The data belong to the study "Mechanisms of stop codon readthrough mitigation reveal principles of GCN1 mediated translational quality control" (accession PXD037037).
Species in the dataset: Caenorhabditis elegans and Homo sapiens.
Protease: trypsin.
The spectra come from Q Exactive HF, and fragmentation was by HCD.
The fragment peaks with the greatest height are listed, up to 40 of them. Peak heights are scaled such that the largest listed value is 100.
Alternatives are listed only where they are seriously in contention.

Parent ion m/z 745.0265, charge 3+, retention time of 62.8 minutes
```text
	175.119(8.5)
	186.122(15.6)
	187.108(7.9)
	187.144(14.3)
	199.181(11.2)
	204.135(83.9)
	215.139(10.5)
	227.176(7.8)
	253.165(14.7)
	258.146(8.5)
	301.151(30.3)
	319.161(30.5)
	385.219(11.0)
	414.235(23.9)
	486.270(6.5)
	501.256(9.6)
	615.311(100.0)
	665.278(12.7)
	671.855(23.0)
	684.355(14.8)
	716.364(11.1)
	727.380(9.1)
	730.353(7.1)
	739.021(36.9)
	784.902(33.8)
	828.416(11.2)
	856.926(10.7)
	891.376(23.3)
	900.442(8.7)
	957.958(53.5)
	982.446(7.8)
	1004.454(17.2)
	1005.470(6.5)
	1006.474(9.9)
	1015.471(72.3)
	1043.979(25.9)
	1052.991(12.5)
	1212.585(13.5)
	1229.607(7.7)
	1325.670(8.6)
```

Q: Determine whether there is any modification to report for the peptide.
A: No.

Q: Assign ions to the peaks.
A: 204.135 y2 +GK | 319.161 y3 +D | 665.278 y7 | 891.376 y9 +PE | 1004.454 y10 +L | 982.446 y18^2+ | 385.219 b3 +LRD | 615.311 b5 +ET | 501.256 b8^2+ +ETR | 1229.607 b10 +ID | 671.855 b11^2+ +L | 784.902 b13^2+ +PE | 828.416 b14^2+ +S | 856.926 b15^2+ +G | 900.442 b16^2+ +S | 957.958 b17^2+ +D | 1015.471 b18^2+ +D | 1043.979 b19^2+ +G | 186.122 y2-H2O | 187.108 y2-NH3 | 301.151 y3-H2O | 253.165 b2-NH3 | 1212.585 b10-NH3 | 1325.670 b11-NH3 | 1006.474 b18-H2O^2+ | 739.021 prec-H2O^3+ | 486.270 int TRID

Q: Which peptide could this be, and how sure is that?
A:
#1 LRDETETRIDLPESGSDDGK (confidence 99%)